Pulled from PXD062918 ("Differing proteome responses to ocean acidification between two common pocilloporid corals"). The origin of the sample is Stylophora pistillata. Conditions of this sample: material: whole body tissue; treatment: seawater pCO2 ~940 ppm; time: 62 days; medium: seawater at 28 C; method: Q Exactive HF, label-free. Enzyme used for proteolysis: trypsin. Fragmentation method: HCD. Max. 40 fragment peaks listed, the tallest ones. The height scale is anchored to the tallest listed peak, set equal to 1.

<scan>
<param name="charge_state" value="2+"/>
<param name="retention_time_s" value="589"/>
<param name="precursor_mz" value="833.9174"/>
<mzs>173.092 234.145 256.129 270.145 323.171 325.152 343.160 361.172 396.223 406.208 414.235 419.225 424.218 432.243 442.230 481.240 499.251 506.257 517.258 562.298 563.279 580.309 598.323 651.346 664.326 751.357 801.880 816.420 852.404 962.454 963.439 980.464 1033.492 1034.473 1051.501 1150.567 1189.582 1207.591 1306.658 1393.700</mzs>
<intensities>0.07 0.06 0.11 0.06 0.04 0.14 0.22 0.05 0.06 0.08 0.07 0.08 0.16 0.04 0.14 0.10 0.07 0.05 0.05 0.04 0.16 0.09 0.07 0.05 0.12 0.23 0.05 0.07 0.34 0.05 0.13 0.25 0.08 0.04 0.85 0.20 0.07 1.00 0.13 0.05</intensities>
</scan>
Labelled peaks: 234.145 (y2 +SK); 419.225 (y4 +GQ); 506.257 (y5 +S); 563.279 (y6 +G); 664.326 (y7 +T); 751.357 (y8 +S); 852.404 (y9 +T); 980.464 (y10 +Q); 1051.501 (y11 +A); 1150.567 (y12 +V); 1207.591 (y13 +G); 1306.658 (y14 +V); 1393.700 (y15 +S); 173.092 (b2 +AT); 361.172 (b4 +TS); 517.258 (b6 +VG); 962.454 (y10-H2O); 963.439 (y10-NH3); 1033.492 (y11-H2O); 1034.473 (y11-NH3); 1189.582 (y13-H2O); 256.129 (b3-H2O); 343.160 (b4-H2O); 442.230 (b5-H2O); 499.251 (b6-H2O); 598.323 (b7-H2O)
Candidate: ATTSVGVAQTSTGSGQSK
Confidence: 99%
Runners-up: none close
PTMs: none | Monoisotopic mass: 1665.8170 Da | Mass error: +2.0 ppm | Intensity explained: 82% | Bonds covered: 14 of 17 | From protein: Golgi-associated plant pathogenesis-related protein 1 (Glipr2, A0A2B4SBX7) | Protein positions: 491-508 | Measured neutral mass: 1665.820 Da | Residues the ladder does not order: A1-T2, G15-Q16, S17-K18